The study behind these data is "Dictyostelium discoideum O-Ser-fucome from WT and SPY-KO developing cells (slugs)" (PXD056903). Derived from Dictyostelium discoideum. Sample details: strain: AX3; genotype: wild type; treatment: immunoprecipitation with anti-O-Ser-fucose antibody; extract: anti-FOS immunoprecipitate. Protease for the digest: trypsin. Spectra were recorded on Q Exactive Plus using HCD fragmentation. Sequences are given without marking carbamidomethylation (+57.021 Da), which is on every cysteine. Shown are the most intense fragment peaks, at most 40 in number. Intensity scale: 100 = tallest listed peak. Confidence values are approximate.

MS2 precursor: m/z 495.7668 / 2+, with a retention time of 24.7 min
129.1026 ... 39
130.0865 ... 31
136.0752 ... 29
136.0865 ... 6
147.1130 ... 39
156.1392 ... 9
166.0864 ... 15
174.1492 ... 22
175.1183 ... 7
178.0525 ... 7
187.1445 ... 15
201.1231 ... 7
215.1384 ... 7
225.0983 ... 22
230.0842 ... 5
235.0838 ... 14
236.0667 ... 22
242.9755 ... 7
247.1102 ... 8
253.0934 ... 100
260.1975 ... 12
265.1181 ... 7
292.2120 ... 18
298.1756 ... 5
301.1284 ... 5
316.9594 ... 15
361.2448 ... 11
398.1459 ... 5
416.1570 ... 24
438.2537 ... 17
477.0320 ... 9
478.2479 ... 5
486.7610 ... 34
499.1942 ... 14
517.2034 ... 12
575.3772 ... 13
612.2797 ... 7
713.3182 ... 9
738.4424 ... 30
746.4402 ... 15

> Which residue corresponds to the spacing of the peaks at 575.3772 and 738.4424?
A gap of 163.0652 fits tyrosine (Y), residue mass 163.0633.

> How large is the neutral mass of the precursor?
989.519 Da [(m/z − 1.00728) × 2].

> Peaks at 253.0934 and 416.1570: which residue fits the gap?
Difference 163.0636, in line with tyrosine (Y) (residue mass 163.0633).

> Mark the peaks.
147.1130: y1 +K, 260.1975: y2 +L, 361.2448: y3 +T, 575.3772: y5 +TI, 738.4424: y6 +Y, 438.2537: y7++ +H, 253.0934: b2 +DH, 416.1570: b3 +Y, 517.2034: b4 +T, 129.1026: y1-H2O, 130.0865: y1-NH3, 235.0838: b2-H2O, 398.1459: b3-H2O, 499.1942: b4-H2O, 612.2797: b5-H2O, 225.0983: a2, 486.7610: precursor-H2O++, 187.1445: internal TI-CO, 215.1384: internal TI, 247.1102: internal YT-H2O, 265.1181: internal YT, 301.1284: internal HY, 136.0752: imm Y

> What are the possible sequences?
DHYTITLK
Certainty: very strong, 99%
Competing matches: nothing close

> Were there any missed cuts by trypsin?
The peptide contains none.